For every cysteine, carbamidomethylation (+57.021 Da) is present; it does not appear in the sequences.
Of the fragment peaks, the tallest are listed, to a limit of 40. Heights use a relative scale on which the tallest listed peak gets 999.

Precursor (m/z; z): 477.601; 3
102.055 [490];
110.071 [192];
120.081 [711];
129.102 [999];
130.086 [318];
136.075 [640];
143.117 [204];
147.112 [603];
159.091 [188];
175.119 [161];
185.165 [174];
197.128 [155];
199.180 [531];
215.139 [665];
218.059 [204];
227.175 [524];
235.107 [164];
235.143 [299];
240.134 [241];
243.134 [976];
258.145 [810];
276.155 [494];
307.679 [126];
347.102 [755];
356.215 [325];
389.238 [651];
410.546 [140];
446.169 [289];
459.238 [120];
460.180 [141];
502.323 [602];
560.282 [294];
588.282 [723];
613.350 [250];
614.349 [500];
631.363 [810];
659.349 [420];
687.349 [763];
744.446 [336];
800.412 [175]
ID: KICGEVLELLEK (very high)
Modified residues: only the fixed ones | Elemental formula: C63H111N15O20S | Theoretical neutral mass: 1429.7851 Da | Precursor neutral mass: 1429.781 Da
Fragment annotation: 129.102 (y1-18) | 243.134 (internal LE) | 258.145 (y2-18) | 631.363 (y5) | 687.349 (b6) | 347.102 (internal CGE) | 588.282 (b5) | 215.139 (internal LE-28) | 389.238 (y3) | 147.112 (y1) | 502.323 (y4) | 199.180 (internal LL-28) | 227.175 (internal LL) | 276.155 (y2) | 102.055 (imm. E) | 659.349 (a6) | 744.446 (y6) | 356.215 (internal LEL) | 130.086 (y1-17) | 560.282 (a5) | 446.169 (internal CGEV) | 613.350 (y5-18) | 218.059 (internal CG) | 459.238 (b4)

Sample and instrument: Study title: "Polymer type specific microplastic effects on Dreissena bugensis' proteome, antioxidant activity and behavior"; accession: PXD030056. Sampled organism(s): Dreissena rostriformis bugensis. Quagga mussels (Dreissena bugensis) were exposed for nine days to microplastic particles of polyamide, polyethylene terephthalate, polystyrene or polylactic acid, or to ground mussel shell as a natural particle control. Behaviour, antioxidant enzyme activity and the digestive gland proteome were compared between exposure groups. Cleavage enzyme: trypsin. The spectra were recorded on Q Exactive HF-X.